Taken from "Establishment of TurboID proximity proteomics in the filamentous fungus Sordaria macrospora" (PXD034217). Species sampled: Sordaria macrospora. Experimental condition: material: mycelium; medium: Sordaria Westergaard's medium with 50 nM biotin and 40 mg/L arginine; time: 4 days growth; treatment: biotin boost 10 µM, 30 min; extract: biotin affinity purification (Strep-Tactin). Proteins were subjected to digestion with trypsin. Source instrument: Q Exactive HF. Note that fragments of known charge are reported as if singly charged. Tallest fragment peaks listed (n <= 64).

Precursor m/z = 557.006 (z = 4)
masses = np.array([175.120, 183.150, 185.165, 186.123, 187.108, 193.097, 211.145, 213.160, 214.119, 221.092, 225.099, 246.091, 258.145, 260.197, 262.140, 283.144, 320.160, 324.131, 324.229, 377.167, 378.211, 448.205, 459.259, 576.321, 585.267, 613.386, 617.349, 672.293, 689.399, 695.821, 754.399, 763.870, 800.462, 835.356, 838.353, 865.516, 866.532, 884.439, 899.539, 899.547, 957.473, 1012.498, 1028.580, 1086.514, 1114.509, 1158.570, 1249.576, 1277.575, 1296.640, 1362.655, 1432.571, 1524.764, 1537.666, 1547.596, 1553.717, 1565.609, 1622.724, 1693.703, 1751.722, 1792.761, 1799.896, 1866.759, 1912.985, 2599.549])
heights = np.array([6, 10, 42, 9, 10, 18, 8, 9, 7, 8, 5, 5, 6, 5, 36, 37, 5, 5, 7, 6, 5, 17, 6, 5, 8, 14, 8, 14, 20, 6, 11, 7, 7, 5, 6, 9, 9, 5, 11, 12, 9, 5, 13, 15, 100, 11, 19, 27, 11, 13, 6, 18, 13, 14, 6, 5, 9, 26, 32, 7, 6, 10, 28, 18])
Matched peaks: 262.140 -> y2 +DK, 377.167 -> y3 +D, 448.205 -> y4 +A, 585.267 -> y5 +H, 672.293 -> y6 +S, 835.356 -> y7 +Y, 1693.703 -> y15, 1792.761 -> y16 +V, 213.160 -> b2 +LV, 1114.509 -> b11, 1277.575 -> b12 +Y, 1553.717 -> b14 +LY, 838.353 -> y15-18^2+, 1622.724 -> b15-18, 185.165 -> a2, 1086.514 -> a11, 1249.576 -> a12, 258.145 -> VSA internal, 320.160 -> VGY internal, 324.131 -> HAD internal
Peptide call: LVGYVSAGTVEYLYSHADDK + a calcium ion in place of two protons (+37.947 Da) (site open) (0.90)
Protein match: Biotin carboxylase (SMACR_09567, A0A8S8ZG96)
Location: 347-366
Organism: Sordaria macrospora